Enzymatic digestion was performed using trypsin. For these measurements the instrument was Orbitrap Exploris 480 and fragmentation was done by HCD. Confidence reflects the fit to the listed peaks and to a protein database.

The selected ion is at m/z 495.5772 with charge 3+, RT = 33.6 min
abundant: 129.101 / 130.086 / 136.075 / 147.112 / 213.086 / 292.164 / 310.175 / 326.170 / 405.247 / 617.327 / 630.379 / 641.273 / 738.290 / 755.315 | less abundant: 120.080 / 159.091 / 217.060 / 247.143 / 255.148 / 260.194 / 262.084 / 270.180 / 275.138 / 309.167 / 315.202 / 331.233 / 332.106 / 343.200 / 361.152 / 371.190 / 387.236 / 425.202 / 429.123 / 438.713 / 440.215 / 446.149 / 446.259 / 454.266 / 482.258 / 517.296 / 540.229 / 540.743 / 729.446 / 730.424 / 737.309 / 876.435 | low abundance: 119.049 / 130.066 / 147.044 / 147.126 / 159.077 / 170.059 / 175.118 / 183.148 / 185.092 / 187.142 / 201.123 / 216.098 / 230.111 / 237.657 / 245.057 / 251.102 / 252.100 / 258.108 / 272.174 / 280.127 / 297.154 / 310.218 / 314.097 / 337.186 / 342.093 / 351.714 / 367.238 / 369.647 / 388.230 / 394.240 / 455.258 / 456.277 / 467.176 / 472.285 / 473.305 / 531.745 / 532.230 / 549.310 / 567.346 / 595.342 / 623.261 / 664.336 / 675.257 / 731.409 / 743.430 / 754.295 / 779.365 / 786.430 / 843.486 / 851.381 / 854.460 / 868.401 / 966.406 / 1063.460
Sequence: YKLPDLNTDDYK
Confidence: confident
Other candidates: none close
Modified residues: none
Formula: C67H101N15O23
Precursor error: -6.5 ppm
Explained intensity: 63%
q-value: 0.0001
Measured neutral mass: 1483.710 Da
Order not shown by the fragments: Y1-K2, P4-D5
Annotation: 129.101 (y1-H2O+) | 130.086 (y1-NH3+) | 136.075 (imm Y) | 147.112 (y1+) | 185.092 (int(PD-CO)) | 213.086 (int(PD)) | 216.098 (int(NT)) | 275.138 (b2-NH3+) | 292.164 (b2+) | 309.167 (b5++) | 310.175 (y2+) | 314.097 (int(TDD-H2O)) | 326.170 (int(LPD)) | 332.106 (int(TDD)) | 369.647 (y6-NH3++) | 387.236 (b3-H2O+) | 405.247 (b3+) | 425.202 (y3+) | 440.215 (int(PDLN)) | 446.149 (int(NTDD)) | 454.266 (int(KLPD)) | 532.230 (y9-NH3++) | 540.229 (y4+) | 540.743 (y9++) | 617.327 (b5+) | 623.261 (y5-H2O+) | 641.273 (y5+) | 737.309 (y6-H2O+) | 738.290 (y6-NH3+) | 755.315 (y6+) | 851.381 (y7-NH3+) | 868.401 (y7+) | 966.406 (y8-NH3+) | 1063.460 (y9-NH3+)
Probable second peptide in the scan: M[Oxidation]NVLADALK, 2+, precursor 495.77. Ions: 260.194 (y2+) | 262.084 (b2+) | 331.233 (y3+) | 361.152 (b3+) | 446.259 (y4+) | 517.296 (y5+) | 630.379 (y6+) | 729.446 (y7+) | 843.486 (y8+)